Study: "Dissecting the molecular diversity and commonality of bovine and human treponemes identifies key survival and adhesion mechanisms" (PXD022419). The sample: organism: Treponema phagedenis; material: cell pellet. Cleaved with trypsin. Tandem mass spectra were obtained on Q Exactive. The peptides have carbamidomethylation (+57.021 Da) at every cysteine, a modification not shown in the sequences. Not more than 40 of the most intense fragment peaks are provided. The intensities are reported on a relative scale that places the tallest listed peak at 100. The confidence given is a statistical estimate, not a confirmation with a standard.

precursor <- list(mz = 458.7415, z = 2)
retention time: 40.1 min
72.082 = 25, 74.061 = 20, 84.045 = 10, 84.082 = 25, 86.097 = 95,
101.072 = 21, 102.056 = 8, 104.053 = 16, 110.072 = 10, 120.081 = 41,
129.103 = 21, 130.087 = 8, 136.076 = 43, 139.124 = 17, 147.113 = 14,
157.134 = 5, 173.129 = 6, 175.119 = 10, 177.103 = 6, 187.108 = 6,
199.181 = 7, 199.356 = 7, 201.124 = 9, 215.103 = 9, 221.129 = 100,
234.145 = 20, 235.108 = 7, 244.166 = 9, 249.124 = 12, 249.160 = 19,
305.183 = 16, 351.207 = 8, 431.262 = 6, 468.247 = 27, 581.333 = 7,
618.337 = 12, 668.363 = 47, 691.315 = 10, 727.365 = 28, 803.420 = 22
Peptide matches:
1. TFSLYASK | very strong
Modified residues: none
Formula: C43H65N9O13
Theoretical neutral mass: 915.4702 Da
Mass error: -1.9 ppm
Matched intensity: 66%
Measured neutral mass: 915.468 Da
Fragment assignments: {"74.061": "a1+", "84.082": "K-NH3 immonium", "86.097": "L/I immonium", "120.081": "F immonium", "129.103": "y1-H2O+", "130.087": "y1-NH3+", "136.076": "Y immonium", "147.113": "y1+", "173.129": "internal SL-CO", "201.124": "internal SL", "221.129": "a2+", "234.145": "y2+", "235.108": "internal FS", "249.124": "b2+", "305.183": "y3+", "468.247": "y4+", "581.333": "y5+", "668.363": "y6+"}